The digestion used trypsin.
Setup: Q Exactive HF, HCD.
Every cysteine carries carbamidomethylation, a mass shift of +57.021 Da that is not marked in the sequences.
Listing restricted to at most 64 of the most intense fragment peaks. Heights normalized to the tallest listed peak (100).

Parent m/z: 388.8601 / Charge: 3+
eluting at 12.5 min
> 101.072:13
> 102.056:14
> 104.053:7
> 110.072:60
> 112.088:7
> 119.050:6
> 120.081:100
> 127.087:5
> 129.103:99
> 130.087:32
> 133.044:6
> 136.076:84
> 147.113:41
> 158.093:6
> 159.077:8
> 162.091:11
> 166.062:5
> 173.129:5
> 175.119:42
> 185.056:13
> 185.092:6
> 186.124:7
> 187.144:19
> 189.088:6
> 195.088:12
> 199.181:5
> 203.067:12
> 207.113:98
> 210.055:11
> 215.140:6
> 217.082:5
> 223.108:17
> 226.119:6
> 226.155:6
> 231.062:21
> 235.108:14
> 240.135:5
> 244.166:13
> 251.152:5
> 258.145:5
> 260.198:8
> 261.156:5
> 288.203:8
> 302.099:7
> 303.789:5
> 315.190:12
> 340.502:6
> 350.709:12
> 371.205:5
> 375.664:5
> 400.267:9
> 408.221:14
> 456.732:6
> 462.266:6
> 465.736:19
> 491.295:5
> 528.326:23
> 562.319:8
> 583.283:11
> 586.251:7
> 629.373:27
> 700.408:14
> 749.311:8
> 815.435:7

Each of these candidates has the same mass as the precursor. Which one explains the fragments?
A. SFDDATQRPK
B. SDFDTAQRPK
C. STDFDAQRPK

A; SFDDATQRPK.

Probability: 0.99
Peak annotations: 147.113 (y1) | 244.166 (y2) | 400.267 (y3) | 528.326 (y4) | 629.373 (y5) | 315.190 (y5(2+)) | 700.408 (y6) | 350.709 (y6(2+)) | 815.435 (y7) | 408.221 (y7(2+)) | 465.736 (y8(2+)) | 235.108 (b2) | 129.103 (y1-H2O) | 130.087 (y1-NH3) | 226.155 (y2-H2O) | 456.732 (y8-H2O(2+)) | 207.113 (a2) | 203.067 (int(DD-CO)) | 231.062 (int(DD)) | 302.099 (int(DDA)) | 101.072 (imm(Q)) | 112.088 (imm(R-NH3)) | 120.081 (imm(F))